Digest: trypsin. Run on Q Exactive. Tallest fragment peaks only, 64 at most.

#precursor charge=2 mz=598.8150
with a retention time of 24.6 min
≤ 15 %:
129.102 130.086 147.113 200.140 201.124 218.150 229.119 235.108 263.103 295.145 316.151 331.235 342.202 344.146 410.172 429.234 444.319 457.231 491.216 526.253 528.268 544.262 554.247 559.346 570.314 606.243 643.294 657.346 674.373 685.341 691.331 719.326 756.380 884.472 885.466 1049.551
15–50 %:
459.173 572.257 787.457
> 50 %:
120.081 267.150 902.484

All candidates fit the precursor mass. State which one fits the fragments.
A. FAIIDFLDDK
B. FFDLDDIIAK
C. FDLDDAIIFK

Best fit: B

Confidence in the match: secure
Fragment ions: immonium F at 120.081, a2 at 267.150, y8 at 902.484, y7 at 787.457, internal-DLDD at 459.173, y9 at 1049.551, y3 at 331.235, y6 at 674.373, b3 at 410.172, y2 at 218.150, b2 at 295.145, internal-DLD at 344.146, y4 at 444.319, y5 at 559.346, internal-LDDI at 457.231, internal-DL at 229.119, y1 at 147.113, y2-NH3 at 201.124, internal-FD at 263.103, y1-H2O at 129.102, internal-FD-CO at 235.108, y1-NH3 at 130.086, internal-DII at 342.202, y6-NH3 at 657.346, y2-H2O at 200.140, y8-NH3 at 885.466, y8-H2O at 884.472, internal-FDLD at 491.216